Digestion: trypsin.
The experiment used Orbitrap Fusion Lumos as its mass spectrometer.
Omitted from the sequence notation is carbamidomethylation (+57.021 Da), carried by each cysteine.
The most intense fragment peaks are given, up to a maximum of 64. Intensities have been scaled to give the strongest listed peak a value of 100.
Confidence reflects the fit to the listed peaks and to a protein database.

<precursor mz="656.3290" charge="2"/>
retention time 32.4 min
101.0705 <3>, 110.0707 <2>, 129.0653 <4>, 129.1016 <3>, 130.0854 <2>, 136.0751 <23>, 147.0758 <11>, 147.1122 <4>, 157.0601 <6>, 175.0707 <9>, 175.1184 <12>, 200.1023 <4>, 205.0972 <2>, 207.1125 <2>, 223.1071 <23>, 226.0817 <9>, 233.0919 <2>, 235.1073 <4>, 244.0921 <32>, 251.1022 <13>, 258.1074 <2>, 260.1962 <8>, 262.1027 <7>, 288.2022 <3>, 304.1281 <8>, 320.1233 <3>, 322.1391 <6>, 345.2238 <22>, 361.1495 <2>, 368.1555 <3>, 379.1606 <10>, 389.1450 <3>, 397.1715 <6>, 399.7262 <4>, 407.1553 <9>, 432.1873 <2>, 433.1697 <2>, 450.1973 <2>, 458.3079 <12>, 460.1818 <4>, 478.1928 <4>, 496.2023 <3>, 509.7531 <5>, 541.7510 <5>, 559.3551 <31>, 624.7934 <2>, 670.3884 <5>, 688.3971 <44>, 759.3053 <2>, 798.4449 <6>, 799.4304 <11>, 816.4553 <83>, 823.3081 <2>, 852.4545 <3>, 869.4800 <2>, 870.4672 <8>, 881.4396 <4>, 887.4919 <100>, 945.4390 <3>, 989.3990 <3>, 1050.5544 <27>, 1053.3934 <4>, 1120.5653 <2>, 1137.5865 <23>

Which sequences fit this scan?
  SSSYAQETIGLR [very high, 99%]

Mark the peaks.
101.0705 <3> Q immonium, 110.0707 <2> n/a, 129.0653 <4> n/a, 129.1016 <3> n/a, 130.0854 <2> n/a, 136.0751 <23> Y immonium, 147.0758 <11> a2, 147.1122 <4> n/a, 157.0601 <6> b2-H2O, 175.0707 <9> b2, 175.1184 <12> y1, 200.1023 <4> int(AQ), 205.0972 <2> n/a, 207.1125 <2> int(YA-CO), 223.1071 <23> int(SY-CO), 226.0817 <9> n/a, 233.0919 <2> int(SY-H2O), 235.1073 <4> int(YA), 244.0921 <32> b3-H2O, 251.1022 <13> int(SY), 258.1074 <2> int(QE), 260.1962 <8> n/a, 262.1027 <7> b3, 288.2022 <3> y2, 304.1281 <8> int(SYA-H2O), 320.1233 <3> n/a, 322.1391 <6> int(SYA), 345.2238 <22> y3, 361.1495 <2> n/a, 368.1555 <3> n/a, 379.1606 <10> n/a, 389.1450 <3> n/a, 397.1715 <6> n/a, 399.7262 <4> y7-H2O++, 407.1553 <9> b4-H2O, 432.1873 <2> n/a, 433.1697 <2> n/a, 450.1973 <2> int(SYAQ), 458.3079 <12> y4, 460.1818 <4> n/a, 478.1928 <4> b5-H2O, 496.2023 <3> b5, 509.7531 <5> n/a, 541.7510 <5> n/a, 559.3551 <31> y5, 624.7934 <2> n/a, 670.3884 <5> y6-H2O, 688.3971 <44> y6, 759.3053 <2> n/a, 798.4449 <6> y7-H2O, 799.4304 <11> y7-NH3, 816.4553 <83> y7, 823.3081 <2> n/a, 852.4545 <3> n/a, 869.4800 <2> y8-H2O, 870.4672 <8> y8-NH3, 881.4396 <4> n/a, 887.4919 <100> y8, 945.4390 <3> n/a, 989.3990 <3> n/a, 1050.5544 <27> y9, 1053.3934 <4> n/a, 1120.5653 <2> y10-NH3, 1137.5865 <23> y10

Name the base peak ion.
The peak at m/z 887.4919 is y8: the last 8 residues (AQETIGLR), charge 1+.

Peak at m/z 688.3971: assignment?
At m/z 688.3971 the ion is y6, which denotes the last 6 residues (ETIGLR), charge 1+.